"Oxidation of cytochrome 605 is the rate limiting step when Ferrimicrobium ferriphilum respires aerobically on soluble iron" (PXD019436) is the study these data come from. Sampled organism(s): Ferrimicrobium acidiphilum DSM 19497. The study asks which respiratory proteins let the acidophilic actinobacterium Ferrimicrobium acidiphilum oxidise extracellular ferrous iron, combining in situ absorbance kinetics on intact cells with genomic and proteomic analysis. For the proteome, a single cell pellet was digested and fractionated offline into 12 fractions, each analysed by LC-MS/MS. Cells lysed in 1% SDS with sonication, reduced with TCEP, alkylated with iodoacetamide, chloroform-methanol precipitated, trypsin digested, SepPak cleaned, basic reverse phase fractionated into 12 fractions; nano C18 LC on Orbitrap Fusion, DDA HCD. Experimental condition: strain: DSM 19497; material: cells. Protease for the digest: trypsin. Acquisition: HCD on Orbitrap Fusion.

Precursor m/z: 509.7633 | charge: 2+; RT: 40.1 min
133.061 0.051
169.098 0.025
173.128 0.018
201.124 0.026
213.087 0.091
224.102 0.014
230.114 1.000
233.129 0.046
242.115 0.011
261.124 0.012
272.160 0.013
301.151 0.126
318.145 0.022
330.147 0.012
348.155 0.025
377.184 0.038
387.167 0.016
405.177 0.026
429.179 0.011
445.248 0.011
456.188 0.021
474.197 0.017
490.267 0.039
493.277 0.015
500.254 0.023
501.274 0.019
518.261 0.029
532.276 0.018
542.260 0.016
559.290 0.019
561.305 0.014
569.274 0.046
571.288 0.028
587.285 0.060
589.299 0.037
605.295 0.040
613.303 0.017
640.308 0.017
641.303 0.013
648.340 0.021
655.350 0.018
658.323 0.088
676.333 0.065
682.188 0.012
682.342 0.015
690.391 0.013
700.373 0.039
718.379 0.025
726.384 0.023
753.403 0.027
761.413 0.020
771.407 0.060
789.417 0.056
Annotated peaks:
133.06,y1 +N
230.11,y2 +P
301.15,y3 +A
201.12,b2 +LS
518.26,b5 +GPY
605.30,b6 +S
718.38,b7 +L
789.42,b8 +A
213.09,y2-17
500.25,b5-18
587.29,b6-18
700.37,b7-18
771.41,b8-18
173.13,a2
490.27,a5
169.10,internal-AP
224.10,internal-SGP-18
233.13,internal-PY-28
242.12,internal-SGP
261.12,internal-PY
272.16,internal-SLA
318.15,internal-GPY
330.15,internal-PYS-18
348.16,internal-PYS
405.18,internal-SGPY
532.28,internal-PYSLA
Best candidate: LSGPYSLAPN (very high, 99%)
Molecular formula: C46H71N11O15
Calculated monoisotopic mass: 1017.5131 Da
Bond coverage: 6 of 9
Protein's organism: Ferrimicrobium acidiphilum
Stretches of unproven order: L1-S2, G3-Y5